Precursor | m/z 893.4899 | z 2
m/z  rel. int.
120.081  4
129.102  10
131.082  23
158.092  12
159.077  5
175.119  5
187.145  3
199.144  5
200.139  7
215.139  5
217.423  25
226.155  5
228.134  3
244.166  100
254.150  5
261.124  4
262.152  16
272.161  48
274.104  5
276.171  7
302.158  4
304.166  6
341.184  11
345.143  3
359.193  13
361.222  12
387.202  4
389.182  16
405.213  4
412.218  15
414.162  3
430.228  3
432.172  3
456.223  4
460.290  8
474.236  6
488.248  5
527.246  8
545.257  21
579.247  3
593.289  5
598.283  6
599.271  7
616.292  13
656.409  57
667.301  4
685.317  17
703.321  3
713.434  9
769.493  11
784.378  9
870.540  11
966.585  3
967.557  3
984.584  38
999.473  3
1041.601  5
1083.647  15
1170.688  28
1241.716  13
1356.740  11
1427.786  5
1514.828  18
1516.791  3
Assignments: 175.119 y1 +R; 262.152 y2 +S; 361.222 y3 +V; 460.290 y4 +V; 656.409 y6 +PV; 769.493 y7 +L; 870.540 y8 +T; 984.584 y9 +N; 1083.647 y10 +V; 1170.688 y11 +S; 1241.716 y12 +A; 1356.740 y13 +D; 1427.786 y14 +A; 1514.828 y15 +S; 159.077 b1 +[+57.0215]-T; 272.161 b2 +L; 359.193 b3 +S; 430.228 b4 +A; 545.257 b5 +D; 616.292 b6 +A; 703.321 b7 +S; 158.092 y1-NH3; 966.585 y9-H2O; 967.557 y9-NH3; 254.150 b2-H2O; 341.184 b3-H2O; 412.218 b4-H2O; 527.246 b5-H2O; 598.283 b6-H2O; 685.317 b7-H2O; 784.378 b8-H2O; 999.473 b10-H2O; 131.082 a1; 244.166 a2; 187.145 internal-TL-CO; 199.144 internal-VV; 215.139 internal-TL; 274.104 internal-SAD; 345.143 internal-SADA
Assignment: [+57.0215]-TLSADASVNTLPVVVSR
Conf.: fair
Observed mass: 1784.965 Da

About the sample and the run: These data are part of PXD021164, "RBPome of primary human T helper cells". Sample origin: Homo sapiens. Experimental condition: material: CD4+ T helper cells (TH0 culture); treatment: UV crosslinking; extract: oligo-dT RNA interactome capture eluate, RNase treated. The proteins were cleaved with trypsin. These are HCD spectra acquired on Q Exactive HF.